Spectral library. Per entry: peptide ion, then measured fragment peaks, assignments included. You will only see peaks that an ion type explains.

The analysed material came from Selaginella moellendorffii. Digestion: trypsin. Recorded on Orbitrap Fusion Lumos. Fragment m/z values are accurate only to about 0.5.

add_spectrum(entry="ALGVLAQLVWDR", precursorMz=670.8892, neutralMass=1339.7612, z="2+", mz_array=[341.36, 426.49, 454.36, 476.37, 477.35, 497.57, 525.49, 575.43, 576.47, 579.10, 636.70, 653.57, 661.86, 688.57, 689.64, 749.66, 766.73, 767.70, 816.65, 817.70, 865.74, 866.72, 887.70, 888.69, 982.81, 1000.80, 1001.82, 1051.88, 1052.90, 1156.89, 1157.91, 1166.92], intensity_array=[16, 12, 14, 87, 15, 8, 18, 57, 10, 12, 6, 28, 30, 29, 8, 7, 44, 12, 43, 14, 70, 23, 84, 29, 6, 100, 29, 27, 7, 17, 8, 10], assignment=["b_4", "a_5", "b_5", "y_3", "y_3 isotope", "a_6", "b_6", "y_4", "y_4 isotope", "y_10²⁺", "b_7-NH3", "b_7", "prec-H2O²⁺", "y_5", "y_5 isotope", "b_8-NH3", "b_8", "b_8 isotope", "y_6", "y_6 isotope", "b_9", "b_9 isotope", "y_7", "y_7 isotope", "y_8-H2O", "y_8", "y_8 isotope", "b_10", "b_10 isotope", "y_10", "y_10 isotope", "b_11"])
How sure: 99%

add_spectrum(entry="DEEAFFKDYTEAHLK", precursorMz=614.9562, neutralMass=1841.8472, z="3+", mz_array=[245.15, 356.32, 431.43, 445.25, 552.91, 577.09, 592.47, 597.53, 598.57, 626.66, 698.56, 699.87, 735.71, 800.30, 976.66, 982.65], intensity_array=[9, 6, 8, 5, 5, 10, 9, 28, 8, 16, 12, 28, 57, 100, 5, 6], assignment=["b_2", "b_3-H2O", "y_7²⁺", "b_4", "y_9²⁺", "y_14³⁺", "b_5", "y_5", "y_5 isotope", "y_10²⁺", "y_6", "y_11²⁺", "y_12²⁺", "y_13²⁺", "y_8", "b_8"])
How sure: 99%